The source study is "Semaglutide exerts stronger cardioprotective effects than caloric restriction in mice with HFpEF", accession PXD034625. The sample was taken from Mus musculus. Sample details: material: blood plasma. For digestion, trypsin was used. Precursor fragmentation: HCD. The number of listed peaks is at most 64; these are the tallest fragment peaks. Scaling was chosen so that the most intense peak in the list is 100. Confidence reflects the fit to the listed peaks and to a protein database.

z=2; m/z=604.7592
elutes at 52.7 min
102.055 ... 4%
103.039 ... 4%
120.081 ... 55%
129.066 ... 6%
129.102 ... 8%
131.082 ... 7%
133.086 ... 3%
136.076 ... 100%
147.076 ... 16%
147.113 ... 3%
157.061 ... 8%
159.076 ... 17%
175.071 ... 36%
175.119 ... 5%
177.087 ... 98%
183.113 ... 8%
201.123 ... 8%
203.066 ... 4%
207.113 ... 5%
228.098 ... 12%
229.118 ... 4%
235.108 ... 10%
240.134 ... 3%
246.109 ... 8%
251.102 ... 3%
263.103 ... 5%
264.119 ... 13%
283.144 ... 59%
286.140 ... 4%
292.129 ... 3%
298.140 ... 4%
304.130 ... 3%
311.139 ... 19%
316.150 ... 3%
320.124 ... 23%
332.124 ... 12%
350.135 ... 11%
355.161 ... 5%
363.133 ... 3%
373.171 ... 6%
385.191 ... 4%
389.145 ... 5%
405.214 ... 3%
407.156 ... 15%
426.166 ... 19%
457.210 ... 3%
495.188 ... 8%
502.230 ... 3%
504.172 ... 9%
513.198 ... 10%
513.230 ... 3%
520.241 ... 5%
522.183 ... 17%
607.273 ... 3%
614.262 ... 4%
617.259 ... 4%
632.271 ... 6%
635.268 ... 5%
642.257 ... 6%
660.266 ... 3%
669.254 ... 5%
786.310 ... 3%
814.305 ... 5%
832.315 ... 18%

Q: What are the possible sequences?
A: YFDSFGDLSSA, 0.99

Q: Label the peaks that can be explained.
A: 177.087 (y2+ +SA), 264.119 (y3+ +S), 311.139 (b2+ +YF), 426.166 (b3+ +D), 513.198 (b4+ +S), 660.266 (b5+ +F), 832.315 (b7+ +GD), 159.076 (y2-H2O+), 246.109 (y3-H2O+), 495.188 (b4-H2O+), 642.257 (b5-H2O+), 814.305 (b7-H2O+), 283.144 (a2+), 632.271 (a5+), 147.076 (internal SS-CO), 157.061 (internal SS-H2O), 175.071 (internal SS), 183.113 (internal LS-H2O), 201.123 (internal LS), 203.066 (internal DS), 207.113 (internal SF-CO), 229.118 (internal DL), 235.108 (internal SF), 263.103 (internal FD), 286.140 (internal GDL), 292.129 (internal SFG), 298.140 (internal DLS-H2O), 316.150 (internal DLS), 320.124 (internal FGD), 332.124 (internal FDS-H2O), 350.135 (internal FDS), 373.171 (internal GDLS), 407.156 (internal DSFG), 120.081 (immonium F), 136.076 (immonium Y)

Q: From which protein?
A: Hemoglobin subunit beta-2 (Hbb-b2, P02089), residues 42 to 52; it is shared, with other genes numbering 6.

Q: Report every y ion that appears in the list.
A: y2 and y3.